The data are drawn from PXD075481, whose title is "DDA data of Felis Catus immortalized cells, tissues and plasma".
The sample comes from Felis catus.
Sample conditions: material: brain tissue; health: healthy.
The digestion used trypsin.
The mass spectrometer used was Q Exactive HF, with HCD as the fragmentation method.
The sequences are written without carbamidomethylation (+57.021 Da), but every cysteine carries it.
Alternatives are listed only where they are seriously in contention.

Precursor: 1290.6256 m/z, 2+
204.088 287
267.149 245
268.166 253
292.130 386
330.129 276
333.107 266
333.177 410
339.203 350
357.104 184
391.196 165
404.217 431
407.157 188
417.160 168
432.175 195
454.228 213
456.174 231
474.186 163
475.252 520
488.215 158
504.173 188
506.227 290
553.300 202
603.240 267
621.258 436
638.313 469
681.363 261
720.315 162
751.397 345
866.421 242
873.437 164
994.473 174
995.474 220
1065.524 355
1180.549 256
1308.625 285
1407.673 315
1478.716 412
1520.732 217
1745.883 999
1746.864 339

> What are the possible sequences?
DDVSGFVDPGLAVQDAQDLYAAGEK
Conf.: almost certain
Also possible: none close

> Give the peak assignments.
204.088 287 unassigned
267.149 245 unassigned
268.166 253 int PGL
292.130 386 int SGF
330.129 276 b3
333.107 266 unassigned
333.177 410 y3
339.203 350 int PGLA
357.104 184 unassigned
391.196 165 int VSGF
404.217 431 y4
407.157 188 unassigned
417.160 168 b4
432.175 195 unassigned
454.228 213 unassigned
456.174 231 b5-H2O
474.186 163 b5
475.252 520 y5
488.215 158 unassigned
504.173 188 unassigned
506.227 290 unassigned
553.300 202 unassigned
603.240 267 b6-H2O
621.258 436 b6
638.313 469 y6
681.363 261 unassigned
720.315 162 b7
751.397 345 y7
866.421 242 y8
873.437 164 y17++
994.473 174 y9
995.474 220 unassigned
1065.524 355 y10
1180.549 256 y11
1308.625 285 y12
1407.673 315 y13
1478.716 412 y14
1520.732 217 unassigned
1745.883 999 y17
1746.864 339 unassigned

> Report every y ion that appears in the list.
y3, y4, y5, y6, y7, y8, y9, y10, y11, y12, y13, y14 and y17.

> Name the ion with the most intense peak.
The ion observed at m/z 1745.883 is y17. It represents the last 17 residues (PGLAVQDAQDLYAAGEK), charge 1+.